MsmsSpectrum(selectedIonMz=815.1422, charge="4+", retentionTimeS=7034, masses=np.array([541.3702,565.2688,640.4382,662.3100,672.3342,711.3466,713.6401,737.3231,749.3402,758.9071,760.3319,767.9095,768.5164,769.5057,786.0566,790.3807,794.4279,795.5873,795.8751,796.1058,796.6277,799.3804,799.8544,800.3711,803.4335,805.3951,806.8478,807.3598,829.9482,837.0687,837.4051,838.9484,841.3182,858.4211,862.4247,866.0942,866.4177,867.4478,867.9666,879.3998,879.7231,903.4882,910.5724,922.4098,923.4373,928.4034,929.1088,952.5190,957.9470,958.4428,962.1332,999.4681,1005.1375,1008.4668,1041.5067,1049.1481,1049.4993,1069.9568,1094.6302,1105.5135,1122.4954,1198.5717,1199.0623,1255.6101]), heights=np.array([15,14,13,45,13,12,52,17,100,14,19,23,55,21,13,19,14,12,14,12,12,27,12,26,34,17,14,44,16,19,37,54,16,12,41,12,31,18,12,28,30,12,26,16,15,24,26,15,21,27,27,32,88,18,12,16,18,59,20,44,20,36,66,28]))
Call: LMEVEQDQRITAEEAISHEWISGNAASDK - 90%
Bond coverage: 12 of 28
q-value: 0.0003
Source protein: CaM kinase-like vesicle-associated protein (Camkv, Q3UHL1)
Position in protein: 266-294
Measured neutral mass: 3256.540 Da
Assigned peaks: 749.3402 (y8) | 1005.1375 (y27+++) | 662.3100 (y7) | 1105.5135 (b19++) | 862.4247 (y9) | 837.4051 (b21+++ isotope) | 1198.5717 (b20++) | 999.4681 (b27+++) | 1255.6101 (y23-H2O++) | 799.3804 (b20+++) | 958.4428 (y18++ isotope) | 962.1332 (y26+++) | 929.1088 (y25+++) | 957.9470 (y18++) | 837.0687 (b21+++) | 1008.4668 (y19++) | 922.4098 (y17++) | 565.2688 (b9++) | 672.3342 (b11++) | 866.0942 (b22+++)

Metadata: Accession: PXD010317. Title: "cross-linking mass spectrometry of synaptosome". Derived from Mus musculus. Synaptosomes/microsomes isolated by sucrose-gradient centrifugation, cross-linked with 1 mM DSSO, reduced, alkylated, Lys-C/trypsin digested, SCX fractionated; C18 reversed-phase LC on Orbitrap with CID-MS2-MS3-ETD-MS2 acquisition. The digesting enzyme was trypsin. Instrument: LTQ Orbitrap Elite (fragmentation by CID).